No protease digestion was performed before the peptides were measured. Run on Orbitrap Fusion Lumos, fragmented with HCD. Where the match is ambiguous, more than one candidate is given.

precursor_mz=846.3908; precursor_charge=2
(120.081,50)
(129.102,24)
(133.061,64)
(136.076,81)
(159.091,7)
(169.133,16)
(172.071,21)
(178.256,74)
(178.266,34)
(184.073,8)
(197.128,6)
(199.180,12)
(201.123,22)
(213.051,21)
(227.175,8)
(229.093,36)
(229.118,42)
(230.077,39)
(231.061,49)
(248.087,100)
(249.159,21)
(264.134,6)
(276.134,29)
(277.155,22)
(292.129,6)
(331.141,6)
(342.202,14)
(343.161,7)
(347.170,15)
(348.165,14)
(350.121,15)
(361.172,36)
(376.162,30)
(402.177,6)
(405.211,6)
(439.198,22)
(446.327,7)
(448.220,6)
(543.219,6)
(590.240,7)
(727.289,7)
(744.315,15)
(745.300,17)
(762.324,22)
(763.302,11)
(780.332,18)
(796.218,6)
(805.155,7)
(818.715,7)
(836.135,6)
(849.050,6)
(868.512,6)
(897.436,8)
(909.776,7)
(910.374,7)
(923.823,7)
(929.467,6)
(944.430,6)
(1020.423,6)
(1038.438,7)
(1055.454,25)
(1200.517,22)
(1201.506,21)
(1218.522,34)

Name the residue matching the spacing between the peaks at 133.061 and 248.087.
gap=115.026; residue=aspartate (D); residue mass=115.027

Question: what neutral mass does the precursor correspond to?
1690.767 Da, the result of (m/z minus 1.00728) times 2.

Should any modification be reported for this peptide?
No reportable modification.

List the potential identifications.
NGGFMTTAFQYIIDN
Match probability: 0.99

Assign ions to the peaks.
120.081 F immonium
133.061 y1
136.076 Y immonium
172.071 b2
199.180 int(II-28)
201.123 int(ID-28)
227.175 int(II)
229.093 b3
229.118 int(ID)
230.077 y2-18
231.061 y2-17
248.087 y2
249.159 int(YI-28)
264.134 int(QY-28)
276.134 int(FQ)
277.155 int(YI)
292.129 int(QY)
342.202 int(IID)
343.161 y3-18
347.170 int(AFQ)
348.165 a4
361.172 y3
376.162 b4
405.211 int(QYI)
439.198 int(FQY)
448.220 int(TAFQ)
590.240 b6-18
762.324 b8-18
763.302 b8-17
780.332 b8
910.374 b9-17
1038.438 b10-17
1055.454 b10
1200.517 b11-18
1201.506 b11-17
1218.522 b11

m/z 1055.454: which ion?
The ion b10 accounts for m/z 1055.454: the first 10 residues (NGGFMTTAFQ), charge 1+.